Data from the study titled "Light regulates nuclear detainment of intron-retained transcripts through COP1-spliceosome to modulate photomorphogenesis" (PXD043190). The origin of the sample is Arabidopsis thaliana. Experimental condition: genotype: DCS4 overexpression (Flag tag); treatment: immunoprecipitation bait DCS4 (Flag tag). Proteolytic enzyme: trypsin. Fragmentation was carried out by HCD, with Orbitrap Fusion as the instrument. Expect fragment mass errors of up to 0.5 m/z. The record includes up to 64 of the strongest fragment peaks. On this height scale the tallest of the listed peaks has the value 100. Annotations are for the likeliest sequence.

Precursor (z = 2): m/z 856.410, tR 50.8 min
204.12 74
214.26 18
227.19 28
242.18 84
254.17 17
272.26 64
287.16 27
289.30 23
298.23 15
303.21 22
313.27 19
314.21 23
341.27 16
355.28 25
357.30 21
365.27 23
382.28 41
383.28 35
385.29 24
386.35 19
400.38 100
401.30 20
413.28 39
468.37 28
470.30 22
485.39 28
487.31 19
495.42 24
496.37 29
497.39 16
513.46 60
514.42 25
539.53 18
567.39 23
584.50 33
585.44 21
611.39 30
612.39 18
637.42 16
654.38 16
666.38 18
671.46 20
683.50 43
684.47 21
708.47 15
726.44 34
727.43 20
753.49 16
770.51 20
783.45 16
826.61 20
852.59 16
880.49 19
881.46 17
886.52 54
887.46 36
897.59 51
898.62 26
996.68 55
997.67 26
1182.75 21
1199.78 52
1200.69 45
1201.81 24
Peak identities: 204.12 = y2 +GQ, 303.21 = y3 +V, 886.52 = y9, 1199.78 = y12 +PES, 272.26 = b3 +SAI, 400.38 = b4 +Q, 513.46 = b5 +L, 826.61 = b8 +PES, 382.28 = b4-H2O, 495.42 = b5-H2O, 496.37 = b5-NH3, 485.39 = a5, 401.30 = b4 isotope, 514.42 = b5 isotope, 887.46 = y9 isotope, 1200.69 = y12 isotope
Proposed sequence: SAIQLPESPAEDGNVGQ - 90%
Intensity explained: 37% | Cleavages seen: 6 of 16 | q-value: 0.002 | Neutral mass: 1710.805 Da | Residues the ladder does not order: S1-I3, P6-S8, P9-N14, G16-Q17